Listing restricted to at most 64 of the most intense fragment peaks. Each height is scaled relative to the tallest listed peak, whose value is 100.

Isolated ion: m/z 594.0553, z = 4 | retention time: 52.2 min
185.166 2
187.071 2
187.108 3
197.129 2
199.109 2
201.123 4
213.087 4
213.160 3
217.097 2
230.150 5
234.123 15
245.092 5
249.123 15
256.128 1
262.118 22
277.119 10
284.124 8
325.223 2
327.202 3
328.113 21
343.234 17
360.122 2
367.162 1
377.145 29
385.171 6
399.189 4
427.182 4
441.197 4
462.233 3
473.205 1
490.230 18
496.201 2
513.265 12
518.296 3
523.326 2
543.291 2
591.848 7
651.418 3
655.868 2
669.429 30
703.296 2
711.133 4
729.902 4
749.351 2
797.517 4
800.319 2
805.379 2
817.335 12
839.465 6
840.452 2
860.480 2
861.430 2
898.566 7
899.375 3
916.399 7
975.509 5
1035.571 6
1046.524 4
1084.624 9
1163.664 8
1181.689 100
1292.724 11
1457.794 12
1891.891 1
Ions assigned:
m/z 343.23: y3 +PVK
m/z 669.43: y6 +PTK
m/z 797.52: y7 +K
m/z 898.57: y8 +T
m/z 1084.62: y10 +GE
m/z 1181.69: y11 +P
m/z 655.87: y12++ +E
m/z 1457.79: y13 +F
m/z 262.12: b2 +NF
m/z 377.15: b3 +D
m/z 490.23: b4 +L
m/z 817.34: b7 +PDD
m/z 916.40: b8 +V
m/z 325.22: y3-H2O
m/z 651.42: y6-H2O
m/z 1163.66: y11-H2O
m/z 1292.72: y12-H2O
m/z 245.09: b2-NH3
m/z 360.12: b3-NH3
m/z 473.21: b4-NH3
m/z 899.38: b8-NH3
m/z 234.12: a2
m/z 462.23: a4
m/z 187.07: internal GE
m/z 197.13: internal PV
m/z 199.11: internal PT
m/z 213.09: internal PD
m/z 230.15: internal TK
m/z 249.12: internal FE-CO
m/z 277.12: internal FE
m/z 284.12: internal EPG
m/z 327.20: internal TKP
m/z 328.11: internal PDD
m/z 385.17: internal PGET
m/z 427.18: internal PDDV
m/z 441.20: internal DLPD
m/z 513.27: internal PGETK
m/z 523.33: internal PTKPV
m/z 703.30: internal PDDVFE
Potential peptides:
1. NFDLPDDVFEPGETKPTKPVK, probability 0.99
Modified residues: none
Elemental formula: C108H165N25O35
Matched intensity: 85%
Backbone bonds with an ion: 12 of 20
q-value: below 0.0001
Precursor neutral mass: 2372.192 Da

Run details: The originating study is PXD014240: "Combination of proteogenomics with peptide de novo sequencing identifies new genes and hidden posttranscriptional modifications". The sample comes from Sordaria macrospora. Digest: trypsin.